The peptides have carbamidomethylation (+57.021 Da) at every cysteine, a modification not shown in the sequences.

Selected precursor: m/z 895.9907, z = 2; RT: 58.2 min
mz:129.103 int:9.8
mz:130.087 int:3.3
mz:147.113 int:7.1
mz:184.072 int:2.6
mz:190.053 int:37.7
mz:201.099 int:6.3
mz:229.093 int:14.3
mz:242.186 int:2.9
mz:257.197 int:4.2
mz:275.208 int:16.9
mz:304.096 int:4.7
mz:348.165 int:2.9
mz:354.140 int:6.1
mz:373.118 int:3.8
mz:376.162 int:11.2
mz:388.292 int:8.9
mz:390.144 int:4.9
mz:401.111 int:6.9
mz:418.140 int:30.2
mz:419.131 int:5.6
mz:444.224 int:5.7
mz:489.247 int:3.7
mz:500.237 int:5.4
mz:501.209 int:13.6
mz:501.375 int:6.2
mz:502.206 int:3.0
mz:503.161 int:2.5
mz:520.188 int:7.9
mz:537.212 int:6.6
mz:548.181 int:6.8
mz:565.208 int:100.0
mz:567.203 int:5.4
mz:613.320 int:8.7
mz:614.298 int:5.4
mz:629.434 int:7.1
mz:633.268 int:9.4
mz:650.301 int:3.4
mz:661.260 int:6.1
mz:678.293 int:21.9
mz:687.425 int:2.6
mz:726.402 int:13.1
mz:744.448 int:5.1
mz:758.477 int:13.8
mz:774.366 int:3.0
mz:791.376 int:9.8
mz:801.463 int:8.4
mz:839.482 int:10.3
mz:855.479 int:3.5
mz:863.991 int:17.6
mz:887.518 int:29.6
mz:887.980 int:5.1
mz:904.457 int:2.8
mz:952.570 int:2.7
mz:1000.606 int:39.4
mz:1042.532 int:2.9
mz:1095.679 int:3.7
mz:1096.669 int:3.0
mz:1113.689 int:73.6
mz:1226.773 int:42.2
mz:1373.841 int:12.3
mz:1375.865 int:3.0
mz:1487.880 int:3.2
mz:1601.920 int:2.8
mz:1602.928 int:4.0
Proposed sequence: [Acetyl]-M[Oxidation]NNFILLEEQLIKK 0.99
Mods: acetylation on the N-terminus and oxidation on M1
Chemical formula: C81H135N19O24S
Monoisotopic mass: 1789.9648 Da
Precursor mass error: +1.1 ppm
Intensity explained: 86%
Bonds covered: 13 of 13
Neutral mass: 1789.967 Da
Order taken from the database: none
Marked peaks: 147.113 -> y1 | 275.208 -> y2 | 388.292 -> y3 | 501.375 -> y4 | 629.434 -> y5 | 758.477 -> y6 | 887.518 -> y7 | 1000.606 -> y8 | 1113.689 -> y9 | 1226.773 -> y10 | 1373.841 -> y11 | 687.425 -> y11²⁺ | 1487.880 -> y12 | 744.448 -> y12²⁺ | 1601.920 -> y13 | 801.463 -> y13²⁺ | 190.053 -> b1 | 304.096 -> b2 | 418.140 -> b3 | 565.208 -> b4 | 678.293 -> b5 | 791.376 -> b6 | 904.457 -> b7 | 129.103 -> y1-H2O | 130.087 -> y1-NH3 | 257.197 -> y2-H2O | 1095.679 -> y9-H2O | 1096.669 -> y9-NH3 | 354.140 -> b3-CH4SO | 401.111 -> b3-NH3 | 501.209 -> b4-CH4SO | 548.181 -> b4-NH3 | 614.298 -> b5-CH4SO | 661.260 -> b5-NH3 | 390.144 -> a3 | 537.212 -> a4 | 650.301 -> a5 | 863.991 -> prec-CH4SO²⁺ | 201.099 -> NN-CO internal | 229.093 -> NN internal | 242.186 -> IK internal | 376.162 -> NNF internal | 489.247 -> NNFI internal | 500.237 -> LEEQ internal | 1602.928 -> y13 iso1

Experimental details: The sample under study is from Homo sapiens. Digest: trypsin. Ion dissociation was performed by HCD.